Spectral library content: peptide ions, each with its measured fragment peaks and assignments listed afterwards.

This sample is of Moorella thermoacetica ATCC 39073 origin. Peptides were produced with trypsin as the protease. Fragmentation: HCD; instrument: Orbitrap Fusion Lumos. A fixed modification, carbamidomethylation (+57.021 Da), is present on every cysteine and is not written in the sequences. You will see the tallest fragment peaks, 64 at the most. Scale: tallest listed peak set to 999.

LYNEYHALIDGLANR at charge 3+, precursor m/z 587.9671
{136.076, 367} immonium Y;
{142.069, 124};
{142.123, 94};
{147.113, 97};
{169.134, 152};
{173.129, 143};
{175.119, 596} y1;
{178.242, 100};
{185.165, 114};
{187.090, 159};
{187.144, 168};
{197.128, 182};
{201.124, 114};
{215.140, 167};
{221.129, 148};
{233.132, 317};
{243.134, 137};
{246.157, 223};
{249.124, 121};
{249.160, 283} a2;
{261.127, 260};
{268.167, 120};
{278.098, 155};
{288.204, 248};
{296.197, 90};
{306.094, 239};
{314.172, 120};
{360.196, 572} y3;
{407.235, 210};
{450.176, 110};
{464.176, 189};
{485.697, 175};
{492.225, 296};
{521.688, 500};
{530.306, 278} y5;
{540.303, 111} y10²⁺;
{541.191, 223};
{550.196, 733};
{550.275, 286} y14³⁺;
{550.604, 334};
{623.264, 166};
{645.333, 219} y6;
{657.212, 92};
{684.405, 634};
{702.320, 129};
{703.289, 149};
{720.318, 999};
{743.378, 188} y13²⁺;
{758.420, 141} y7;
{758.869, 97};
{759.402, 95};
{774.275, 167};
{790.458, 138};
{813.462, 336};
{814.452, 451};
{815.447, 571};
{824.933, 201};
{871.503, 163} y8;
{914.514, 368};
{925.274, 99};
{942.540, 211} y9;
{974.579, 151};
{1029.534, 134};
{1079.602, 103} y10
Posterior probability: 0.99

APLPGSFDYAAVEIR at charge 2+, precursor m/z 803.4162
{136.076, 113} immonium Y;
{141.103, 213} a2;
{155.082, 61};
{169.097, 273} b2;
{175.119, 194} y1;
{178.245, 109};
{183.149, 55};
{185.165, 596};
{187.072, 84};
{199.180, 57};
{211.145, 49};
{213.160, 233};
{217.137, 51};
{227.176, 70};
{242.114, 71} internal-PGS;
{242.150, 120} internal-AAV;
{245.133, 46};
{246.157, 54};
{250.119, 64};
{261.090, 67};
{270.181, 138};
{288.203, 128} y2;
{300.156, 121} internal-AVE;
{318.112, 194};
{319.171, 50};
{371.230, 68};
{399.225, 141};
{402.246, 62};
{417.181, 50};
{431.196, 124};
{454.268, 50};
{473.284, 550};
{504.206, 70};
{530.266, 68};
{587.357, 59} y5;
{588.309, 182};
{593.310, 70};
{654.326, 50} y12-NH3²⁺;
{658.397, 78} y6;
{662.832, 58} y12²⁺;
{663.333, 279};
{717.353, 236};
{793.386, 68};
{821.455, 158} y7;
{822.455, 172};
{864.422, 547};
{936.484, 96} y8;
{937.482, 98} y8 iso1;
{947.454, 51};
{965.470, 999};
{1060.558, 54};
{1078.554, 634};
{1083.552, 48} y9;
{1084.554, 63} y9 iso1;
{1171.587, 95} b12-H2O;
{1209.595, 434} y11-H2O;
{1227.599, 88} y11;
{1228.604, 222};
{1324.656, 141} y12;
{1325.656, 579};
{1338.628, 78};
{1377.646, 71};
{1395.658, 797};
{1438.744, 93}
Posterior probability: 0.99